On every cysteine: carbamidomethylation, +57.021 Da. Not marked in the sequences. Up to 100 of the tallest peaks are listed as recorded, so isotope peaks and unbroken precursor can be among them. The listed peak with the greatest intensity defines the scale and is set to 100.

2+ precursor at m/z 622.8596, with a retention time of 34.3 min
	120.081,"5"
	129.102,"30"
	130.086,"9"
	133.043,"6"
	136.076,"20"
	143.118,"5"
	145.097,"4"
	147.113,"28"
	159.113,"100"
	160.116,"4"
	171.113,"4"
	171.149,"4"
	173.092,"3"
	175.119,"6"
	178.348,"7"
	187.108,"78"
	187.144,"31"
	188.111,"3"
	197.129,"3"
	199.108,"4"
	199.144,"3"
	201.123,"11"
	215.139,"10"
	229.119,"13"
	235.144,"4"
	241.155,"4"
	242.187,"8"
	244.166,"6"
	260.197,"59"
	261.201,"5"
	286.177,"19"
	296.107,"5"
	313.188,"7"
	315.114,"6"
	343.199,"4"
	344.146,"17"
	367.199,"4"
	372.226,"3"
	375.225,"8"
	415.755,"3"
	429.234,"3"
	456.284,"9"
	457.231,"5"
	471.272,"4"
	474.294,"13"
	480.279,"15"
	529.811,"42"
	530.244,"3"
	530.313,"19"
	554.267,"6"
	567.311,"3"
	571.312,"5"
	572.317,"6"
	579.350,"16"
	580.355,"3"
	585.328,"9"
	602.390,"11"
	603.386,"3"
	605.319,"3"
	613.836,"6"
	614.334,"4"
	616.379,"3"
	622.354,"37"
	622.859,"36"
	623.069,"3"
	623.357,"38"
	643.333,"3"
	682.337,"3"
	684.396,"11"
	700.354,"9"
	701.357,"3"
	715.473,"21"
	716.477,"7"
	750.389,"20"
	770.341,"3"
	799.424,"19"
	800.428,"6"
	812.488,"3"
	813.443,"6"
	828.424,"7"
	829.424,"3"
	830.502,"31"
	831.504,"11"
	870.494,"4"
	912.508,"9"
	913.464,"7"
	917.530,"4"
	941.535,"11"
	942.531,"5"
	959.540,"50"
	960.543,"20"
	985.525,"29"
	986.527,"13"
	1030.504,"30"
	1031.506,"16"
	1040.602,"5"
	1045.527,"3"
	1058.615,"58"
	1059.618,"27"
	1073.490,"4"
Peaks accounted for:
* 147.11 = y1
* 260.20 = y2
* 375.23 = y3
* 474.29 = y4
* 602.39 = y5
* 715.47 = y6
* 830.50 = y7
* 415.76 = y7^2
* 959.54 = y8
* 480.28 = y8^2
* 1058.62 = y9
* 529.81 = y9^2
* 579.35 = y10^2
* 187.11 = b2
* 286.18 = b3
* 530.24 = b5
* 643.33 = b6
* 870.49 = b8
* 985.53 = b9
* 129.10 = y1-18
* 130.09 = y1-17
* 242.19 = y2-18
* 456.28 = y4-18
* 812.49 = y7-18
* 941.54 = y8-18
* 471.27 = y8-18^2
* 1040.60 = y9-18
* 159.11 = a2
* 622.86 = p^2
* 171.15 = int. VV-28
* 199.14 = int. VV
* 201.12 = int. VE-28
* 229.12 = int. VE
* 343.20 = int. KVD
* 344.15 = int. VED
* 457.23 = int. VEDL
* 160.12 = a2 isotope
* 188.11 = b2 isotope
* 261.20 = y2 isotope
* 530.31 = y9^2 isotope
* 623.36 = p^2 isotope
* 716.48 = y6 isotope
* 831.50 = y7 isotope
* 942.53 = y8-18 isotope
* 960.54 = y8 isotope
* 986.53 = b9 isotope
* 1059.62 = y9 isotope
Proposed peptides:
1. SVVEDLKVDLK - 0.99
Elemental formula: C55H97N13O19
Share of listed intensity explained: 69%
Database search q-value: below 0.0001
Order taken from the database: none

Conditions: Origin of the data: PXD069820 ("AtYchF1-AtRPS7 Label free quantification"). Sample source (organism): Arabidopsis thaliana. Sample conditions: material: whole seedlings; time: 11 days old. Enzyme: trypsin. These are HCD spectra acquired on Orbitrap Fusion Lumos.